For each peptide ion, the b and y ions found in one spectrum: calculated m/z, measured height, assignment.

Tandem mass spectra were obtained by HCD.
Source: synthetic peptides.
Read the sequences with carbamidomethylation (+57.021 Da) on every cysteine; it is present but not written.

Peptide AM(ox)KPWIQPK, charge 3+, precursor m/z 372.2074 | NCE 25
1. 147.113 13% (y1)
2. 186.616 1% (y3++)
3. 219.080 11% (b2)
4. 243.158 6% (y4++)
5. 244.166 87% (y2)
6. 315.657 9% (b5++)
7. 336.197 3% (y5++)
8. 347.175 3% (b3)
9. 372.224 27% (y3)
10. 384.724 36% (y6++)
11. 436.228 4% (b7++)
12. 448.771 79% (y7++)
13. 485.308 31% (y4)
14. 522.289 100% (y8++)
15. 630.307 7% (b5)
16. 671.388 11% (y5)
17. 743.391 3% (b6)
18. 768.440 71% (y6)
19. 871.449 1% (b7)

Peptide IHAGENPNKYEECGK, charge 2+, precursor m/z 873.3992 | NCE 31
1. 147.113 3% (y1)
2. 204.134 10% (y2)
3. 251.150 100% (b2)
4. 322.187 41% (b3)
5. 364.165 31% (y3)
6. 379.209 7% (b4)
7. 493.208 14% (y4)
8. 508.251 17% (b5)
9. 622.294 31% (b6)
10. 712.809 7% (y12++)
11. 748.328 55% (y13++)
12. 771.836 3% (b13++)
13. 785.313 21% (y6)
14. 800.346 7% (b14++)
15. 816.857 86% (y14++)
16. 833.390 7% (b8)
17. 913.408 7% (y7)
18. 961.485 10% (b9)
19. 1027.451 3% (y8)
20. 1124.504 52% (y9)
21. 1238.547 17% (y10)
22. 1253.591 10% (b11)
23. 1367.590 7% (y11)
24. 1382.634 10% (b12)
25. 1424.611 34% (y12)
26. 1495.648 72% (y13)

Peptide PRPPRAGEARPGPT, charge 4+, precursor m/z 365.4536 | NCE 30
1. 217.118 2% (y2)
2. 254.161 5% (b2)
3. 302.688 1% (b5++)
4. 363.541 17% (b10+++)
5. 395.892 3% (b11+++)
6. 414.899 100% (b12+++)
7. 431.238 5% (b8++)
8. 466.757 2% (b9++)
9. 554.797 3% (y11++)
10. 603.323 3% (y12++)

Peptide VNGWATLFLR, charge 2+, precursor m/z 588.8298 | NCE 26
1. 175.119 2% (y1)
2. 214.119 26% (b2)
3. 271.140 19% (b3)
4. 288.203 4% (y2)
5. 435.271 19% (y3)
6. 528.257 3% (b5)
7. 548.355 15% (y4)
8. 649.403 45% (y5)
9. 720.440 100% (y6)
10. 906.520 19% (y7)
11. 963.541 70% (y8)
12. 1077.584 11% (y9)

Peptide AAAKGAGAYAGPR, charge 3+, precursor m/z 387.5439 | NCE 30
1. 136.589 2% (y2++)
2. 143.081 7% (b2)
3. 165.100 1% (y3++)
4. 175.119 10% (y1)
5. 200.619 3% (y4++)
6. 214.119 1% (b3)
7. 272.172 10% (y2)
8. 282.150 3% (y5++)
9. 329.193 64% (y3)
10. 342.214 2% (b4)
11. 399.235 3% (b5)
12. 400.230 100% (y4)
13. 470.272 3% (b6)
14. 474.257 6% (y10++)
15. 509.775 3% (y11++)
16. 527.294 16% (b7)
17. 545.294 3% (y12++)
18. 563.294 22% (y5)
19. 598.331 30% (b8)
20. 691.352 5% (y7)
21. 761.394 7% (b9)
22. 762.389 5% (y8)
23. 819.411 19% (y9)